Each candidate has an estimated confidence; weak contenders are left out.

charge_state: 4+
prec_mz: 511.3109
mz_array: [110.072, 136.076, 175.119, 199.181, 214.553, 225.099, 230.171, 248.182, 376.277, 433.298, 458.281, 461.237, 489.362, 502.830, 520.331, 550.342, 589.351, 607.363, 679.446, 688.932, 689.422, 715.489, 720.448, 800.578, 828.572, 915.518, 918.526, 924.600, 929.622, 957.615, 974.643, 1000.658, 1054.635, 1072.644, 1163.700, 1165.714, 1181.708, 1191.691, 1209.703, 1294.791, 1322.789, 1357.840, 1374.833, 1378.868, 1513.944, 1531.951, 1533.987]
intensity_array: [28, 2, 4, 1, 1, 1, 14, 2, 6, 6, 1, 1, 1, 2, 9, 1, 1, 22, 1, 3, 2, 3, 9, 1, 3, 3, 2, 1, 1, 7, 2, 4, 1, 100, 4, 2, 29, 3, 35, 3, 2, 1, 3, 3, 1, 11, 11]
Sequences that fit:
1. (tmt)-QK(tmt)IEDHLLSSGK(tmt) (prob. 99%)
PTMs: a TMT 6/10/11-plex tag on the N-terminus, a TMT 6/10/11-plex tag on K2 and a TMT 6/10/11-plex tag on K12 | Calculated monoisotopic mass: 2041.2140 Da | Error: +0.2 ppm | Explained intensity: 80% | Source protein: Tumor necrosis factor receptor superfamily member 10B (TNFRSF10B, O14763) | Protein positions: 416-427 | Organism: Homo sapiens
Fragment assignments:
* 110.07 = immonium H
* 230.17 = tag ion
* 376.28 = y1
* 433.30 = y2
* 520.33 = y3
* 589.35 = y4-H2O
* 607.36 = y4
* 715.49 = b2
* 720.45 = y5
* 800.58 = a3
* 828.57 = b3
* 929.62 = a4
* 957.62 = b4
* 1054.64 = b5-H2O
* 1072.64 = b5
* 1181.71 = a6
* 1191.69 = b6-H2O
* 1209.70 = b6
* 1294.79 = a7
* 1322.79 = b7

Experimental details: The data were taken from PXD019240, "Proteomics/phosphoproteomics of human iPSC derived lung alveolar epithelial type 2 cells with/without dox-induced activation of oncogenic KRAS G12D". The sample was obtained from Homo sapiens. Sample conditions: strain: iPSC line with NKX2-1 GFP and SFTPC tdTomato reporters; material: iPSC-derived alveolar epithelial type 2 cells; genotype: doxycycline-inducible KRAS G12D in AAVS1; extract: whole proteome; tmt mix: doxycycline vs vehicle. enzyme=trypsin. Mass spectrometer used: Q Exactive HF-X. Fragments with a clear isotope pattern were recalculated as singly charged ions.